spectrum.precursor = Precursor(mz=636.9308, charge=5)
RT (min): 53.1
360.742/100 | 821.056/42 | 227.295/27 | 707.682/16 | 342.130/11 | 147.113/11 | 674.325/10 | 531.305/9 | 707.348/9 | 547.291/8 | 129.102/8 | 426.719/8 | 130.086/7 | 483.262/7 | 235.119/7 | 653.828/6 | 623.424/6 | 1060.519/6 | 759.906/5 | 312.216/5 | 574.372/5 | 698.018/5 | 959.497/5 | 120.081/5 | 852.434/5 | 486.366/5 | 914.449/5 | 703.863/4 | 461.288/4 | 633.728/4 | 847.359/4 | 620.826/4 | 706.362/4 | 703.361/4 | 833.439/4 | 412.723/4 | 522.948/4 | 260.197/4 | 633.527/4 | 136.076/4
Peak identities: 360.742: y_6^2; 821.056: b_22^3; 707.682: b_19^3 13C; 342.130: internal PED; 147.113: y_1; 674.325: b_18^3; 531.305: y_9^2; 707.348: b_19^3; 547.291: b_10^2; 129.102: y_1-H2O; 426.719: b_8^2; 130.086: y_1-NH3; 483.262: b_9^2; 235.119: internal PH; 623.424: y_5; 1060.519: b_19^2; 312.216: y_5^2; 574.372: internal PHLLL; 120.081: immonium F; 852.434: b_8; 486.366: y_4; 461.288: internal PHLL; 633.728: parent-NH3^5 13C; 620.826: b_11^2; 522.948: y_14^3; 260.197: y_2; 633.527: parent-NH3^5
Candidate: ATGREVTHIQFTSWPDHGVPEDPHLLLK (high, 90%)
Modifications: none
Explained intensity: 79%
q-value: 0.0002
From protein: Receptor-type tyrosine-protein phosphatase C (PTPRC, P08575)
Residues: 806-833
Species: Homo sapiens
Measured neutral mass: 3179.618 Da
Residues the ladder does not order: A1-H8, T12-W14, P15-G18, P20-D22

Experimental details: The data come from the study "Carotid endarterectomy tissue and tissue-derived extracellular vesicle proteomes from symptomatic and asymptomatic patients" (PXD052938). The sample was obtained from Homo sapiens. Digested with trypsin. Mass spectrometer Orbitrap Exploris 480, fragmentation HCD.